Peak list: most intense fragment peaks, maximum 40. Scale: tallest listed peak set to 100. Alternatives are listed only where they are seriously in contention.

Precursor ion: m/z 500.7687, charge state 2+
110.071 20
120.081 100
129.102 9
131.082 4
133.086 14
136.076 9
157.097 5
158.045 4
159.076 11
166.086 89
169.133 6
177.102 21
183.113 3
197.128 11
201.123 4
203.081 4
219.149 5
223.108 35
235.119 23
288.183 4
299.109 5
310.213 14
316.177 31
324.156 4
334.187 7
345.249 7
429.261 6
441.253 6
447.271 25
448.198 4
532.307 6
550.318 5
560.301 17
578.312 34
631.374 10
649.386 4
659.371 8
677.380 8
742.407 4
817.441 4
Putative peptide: HPVLMVTGF - 0.99
Theoretical neutral mass: 999.5212 Da | Bonds covered: 7 of 8 | Source protein: Plasma membrane ascorbate-dependent reductase CYBRD1 (CYBRD1, Q53TN4) | Organism: Homo sapiens
Ions assigned:
ion	m/z
y1+	166.086
y2+	223.108
y3+	324.156
b2+	235.119
b3+	334.187
b4+	447.271
b5+	578.312
b6+	677.380
b3-H2O+	316.177
b4-H2O+	429.261
b5-H2O+	560.301
b6-H2O+	659.371
b8-H2O+	817.441
a5+	550.318
a6+	649.386
int(TG-CO)	131.082
int(TG)	159.076
int(PV-CO)	169.133
int(VT-H2O)	183.113
int(PV)	197.128
int(VT)	201.123
int(PVL)	310.213
int(PVLM)	441.253
immonium H	110.071
immonium F	120.081

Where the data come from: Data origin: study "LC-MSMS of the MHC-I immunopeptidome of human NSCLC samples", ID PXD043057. This one is from Homo sapiens. The sample: material: lung tumor tissue; clinical group: non-small cell lung carcinoma; extract: MHC class I immunoprecipitation (W6/32), eluted peptides. No enzymatic digestion preceded the measurement of these peptides. Tandem mass spectra were obtained on orbitrap.